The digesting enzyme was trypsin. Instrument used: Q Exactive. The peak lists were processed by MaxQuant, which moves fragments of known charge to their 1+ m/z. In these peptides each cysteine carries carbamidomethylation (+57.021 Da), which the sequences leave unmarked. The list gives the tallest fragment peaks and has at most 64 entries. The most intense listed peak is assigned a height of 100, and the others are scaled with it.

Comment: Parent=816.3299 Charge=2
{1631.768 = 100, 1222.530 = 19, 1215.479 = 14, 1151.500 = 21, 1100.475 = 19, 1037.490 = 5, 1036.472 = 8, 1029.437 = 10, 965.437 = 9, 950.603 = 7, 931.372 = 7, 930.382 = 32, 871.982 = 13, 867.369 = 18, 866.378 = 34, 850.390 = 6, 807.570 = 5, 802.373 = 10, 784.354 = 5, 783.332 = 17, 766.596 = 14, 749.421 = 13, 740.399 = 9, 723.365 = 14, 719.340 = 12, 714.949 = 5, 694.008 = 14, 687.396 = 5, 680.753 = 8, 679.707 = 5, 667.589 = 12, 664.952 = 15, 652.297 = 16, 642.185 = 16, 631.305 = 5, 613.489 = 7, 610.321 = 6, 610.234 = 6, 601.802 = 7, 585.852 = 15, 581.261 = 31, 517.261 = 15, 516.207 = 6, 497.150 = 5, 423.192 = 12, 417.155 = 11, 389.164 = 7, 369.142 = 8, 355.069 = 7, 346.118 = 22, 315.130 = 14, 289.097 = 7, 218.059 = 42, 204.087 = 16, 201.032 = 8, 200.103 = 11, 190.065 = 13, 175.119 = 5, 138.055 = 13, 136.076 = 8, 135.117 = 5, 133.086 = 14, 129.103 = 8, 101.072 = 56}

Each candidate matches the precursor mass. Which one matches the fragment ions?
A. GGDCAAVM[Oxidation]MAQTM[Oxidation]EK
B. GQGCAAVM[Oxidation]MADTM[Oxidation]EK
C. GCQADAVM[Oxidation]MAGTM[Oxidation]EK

GCQADAVM[Oxidation]MAGTM[Oxidation]EK, candidate C. The b and y ion matches total 3 for A, 1 for B and 10 for C.

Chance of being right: 95%
Ion assignments: immonium Q at 101.07, y(1)-H2O at 129.10, a(2) at 190.07, b(2) at 218.06, int(QAD) at 315.13, b(3) at 346.12, b(4) at 417.16, y(3) at 423.19, y(5)-CH4SO at 517.26, y(5) at 581.26, y(6) at 652.30, y(7)-CH4SO at 719.34, y(7) at 783.33, y(8)-CH4SO at 866.38, y(8) at 930.38, y(9)-CH4SO at 965.44, y(9) at 1029.44, y(10) at 1100.48, y(11)-CH4SO at 1151.50